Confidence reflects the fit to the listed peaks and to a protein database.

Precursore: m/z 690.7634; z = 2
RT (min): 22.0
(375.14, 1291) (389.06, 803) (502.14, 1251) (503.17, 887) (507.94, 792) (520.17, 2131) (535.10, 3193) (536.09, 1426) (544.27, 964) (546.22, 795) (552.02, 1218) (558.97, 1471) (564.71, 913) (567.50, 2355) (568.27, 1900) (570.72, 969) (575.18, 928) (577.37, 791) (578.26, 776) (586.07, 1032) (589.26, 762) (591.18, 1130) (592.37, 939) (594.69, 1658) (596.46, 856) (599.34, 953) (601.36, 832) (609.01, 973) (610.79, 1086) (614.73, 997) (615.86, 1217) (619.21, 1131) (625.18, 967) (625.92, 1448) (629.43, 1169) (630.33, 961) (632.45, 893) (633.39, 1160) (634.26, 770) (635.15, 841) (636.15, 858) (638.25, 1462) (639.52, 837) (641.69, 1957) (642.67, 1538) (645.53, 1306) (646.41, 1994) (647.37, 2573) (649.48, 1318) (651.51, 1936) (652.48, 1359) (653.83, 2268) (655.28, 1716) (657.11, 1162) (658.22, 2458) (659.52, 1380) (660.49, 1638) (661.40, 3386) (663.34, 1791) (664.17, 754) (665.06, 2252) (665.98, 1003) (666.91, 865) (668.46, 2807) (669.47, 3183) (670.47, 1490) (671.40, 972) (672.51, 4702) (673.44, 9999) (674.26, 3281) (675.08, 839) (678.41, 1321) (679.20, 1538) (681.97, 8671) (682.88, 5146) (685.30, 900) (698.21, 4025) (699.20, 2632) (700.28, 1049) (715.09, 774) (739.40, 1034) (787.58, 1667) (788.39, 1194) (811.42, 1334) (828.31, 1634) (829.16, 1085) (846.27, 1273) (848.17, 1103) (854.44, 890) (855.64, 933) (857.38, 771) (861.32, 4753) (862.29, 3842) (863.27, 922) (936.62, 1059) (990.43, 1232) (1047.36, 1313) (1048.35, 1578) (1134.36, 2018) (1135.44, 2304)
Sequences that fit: {"MDSGEYYC[+57.0215]EAR": "secure"}
Molecular formula: C56H81N15O22S2
Error: +0.0 ppm
Cleavages seen: 8 of 10
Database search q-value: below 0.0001
Source protein: Junctional adhesion molecule B (Jam2, Q9JI59)
Residues: 207-217
Species: Mus musculus
Order not fixed by the main ion series: M1-D2, A10-R11
Fragment matches: y_3 = 375.14, b_5-H2O = 502.14, b_5 = 520.17, y_4 = 535.10, y_4 isotope = 536.09, b_6-H2O = 665.06, b_6-H2O isotope = 665.98, p-H2O++ = 681.97, y_5 = 698.21, b_7-H2O = 828.31, b_7-H2O isotope = 829.16, b_7 = 846.27, y_6 = 861.32, y_7 = 990.43, y_8 = 1047.36, y_9 = 1134.36, b_9 = 1135.44

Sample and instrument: Sample: Mus musculus. Recorded for this sample: material: pulmonary artery smooth muscle cells; genotype: BMPR2 mutant, PERK conditional knockout; treatment: hypoxia. Proteolysis: trypsin. The instrument was Orbitrap Fusion ETD. Fragments were measured at unit resolution, so match them within 0.5 m/z.